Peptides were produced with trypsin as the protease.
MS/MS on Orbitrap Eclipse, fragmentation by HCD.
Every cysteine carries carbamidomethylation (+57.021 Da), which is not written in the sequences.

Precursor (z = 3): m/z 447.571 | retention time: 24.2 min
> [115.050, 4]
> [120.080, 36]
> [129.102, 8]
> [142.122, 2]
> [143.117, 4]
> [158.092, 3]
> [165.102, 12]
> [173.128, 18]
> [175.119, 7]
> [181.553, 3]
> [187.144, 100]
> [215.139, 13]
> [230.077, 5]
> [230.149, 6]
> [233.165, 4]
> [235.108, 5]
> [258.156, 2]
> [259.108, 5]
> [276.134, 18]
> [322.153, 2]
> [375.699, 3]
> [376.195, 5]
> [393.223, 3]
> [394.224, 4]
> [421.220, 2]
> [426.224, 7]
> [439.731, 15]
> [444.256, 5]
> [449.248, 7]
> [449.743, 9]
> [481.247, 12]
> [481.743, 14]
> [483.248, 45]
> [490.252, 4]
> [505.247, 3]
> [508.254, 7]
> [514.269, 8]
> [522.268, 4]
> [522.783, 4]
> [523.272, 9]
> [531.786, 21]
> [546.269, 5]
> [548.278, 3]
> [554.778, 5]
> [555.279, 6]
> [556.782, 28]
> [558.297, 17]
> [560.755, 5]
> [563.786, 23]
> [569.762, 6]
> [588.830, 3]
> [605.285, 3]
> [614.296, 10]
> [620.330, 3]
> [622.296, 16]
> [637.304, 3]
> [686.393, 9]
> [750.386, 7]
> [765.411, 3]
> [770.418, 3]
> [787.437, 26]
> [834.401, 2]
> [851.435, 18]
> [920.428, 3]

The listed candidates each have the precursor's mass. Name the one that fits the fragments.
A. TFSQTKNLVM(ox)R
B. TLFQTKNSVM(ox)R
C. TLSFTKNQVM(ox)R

Selected: B, TLFQTKNSVM(ox)R. Count the b and y ions that match: 4 for A, 13 for B and 7 for C.

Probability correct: 99%
Peak annotations:
mz,ion
120.080,immonium F
158.092,y1-NH3
175.119,y1
187.144,a2
215.139,b2
230.149,internal-TK
258.156,y2-CH4SO
276.134,internal-FQ
322.153,y2
375.699,y6(2+)
376.195,y9(3+)
394.224,y7-CH4SO(2+)
421.220,y3
426.224,y7(2+)
444.256,y4-CH4SO
481.247,y8-H2O(2+)
481.743,y8-NH3(2+)
490.252,y8(2+)
508.254,y4
531.786,y9-CH4SO(2+)
554.778,y9-H2O(2+)
555.279,y9-NH3(2+)
558.297,y5-CH4SO
563.786,y9(2+)
620.330,y10(2+)
622.296,y5
686.393,y6-CH4SO
750.386,y6
787.437,y7-CH4SO
851.435,y7